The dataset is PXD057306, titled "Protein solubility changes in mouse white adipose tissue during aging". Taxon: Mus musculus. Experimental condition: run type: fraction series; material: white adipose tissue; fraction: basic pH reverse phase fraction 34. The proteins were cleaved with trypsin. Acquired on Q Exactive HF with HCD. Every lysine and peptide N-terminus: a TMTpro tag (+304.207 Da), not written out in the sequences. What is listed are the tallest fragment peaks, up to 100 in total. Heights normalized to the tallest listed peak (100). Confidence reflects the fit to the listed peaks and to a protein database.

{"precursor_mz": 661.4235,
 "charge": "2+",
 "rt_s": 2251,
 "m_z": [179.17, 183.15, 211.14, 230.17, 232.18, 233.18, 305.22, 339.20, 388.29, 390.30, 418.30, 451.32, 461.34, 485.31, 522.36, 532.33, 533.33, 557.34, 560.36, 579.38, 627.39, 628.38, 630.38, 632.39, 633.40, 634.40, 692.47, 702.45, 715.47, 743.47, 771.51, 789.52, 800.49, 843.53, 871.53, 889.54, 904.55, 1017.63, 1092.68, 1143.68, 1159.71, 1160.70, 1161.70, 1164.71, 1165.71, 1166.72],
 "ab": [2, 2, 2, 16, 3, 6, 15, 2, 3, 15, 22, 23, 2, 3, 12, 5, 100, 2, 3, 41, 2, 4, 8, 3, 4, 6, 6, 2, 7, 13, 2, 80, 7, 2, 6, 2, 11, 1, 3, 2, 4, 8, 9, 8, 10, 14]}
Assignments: 451.32 y1, 522.36 y2, 579.38 y3, 692.47 y4, 789.52 y5, 904.55 y6, 418.30 b1, 533.33 b2, 630.38 b3, 743.47 b4, 800.49 b5, 871.53 b6, 390.30 a1, 715.47 a4, 843.53 a6, 183.15 PI-CO internal, 211.14 PI internal, 339.20 PIGA internal, 305.22 cleaved tag
Top candidate: LDPIGAK
Confidence: 0.99
Molecular formula: C48[13C]14H106N10[15N]4O16
Precursor error: +4.7 ppm
Explained intensity: 74%
Bond coverage: 6 of 6
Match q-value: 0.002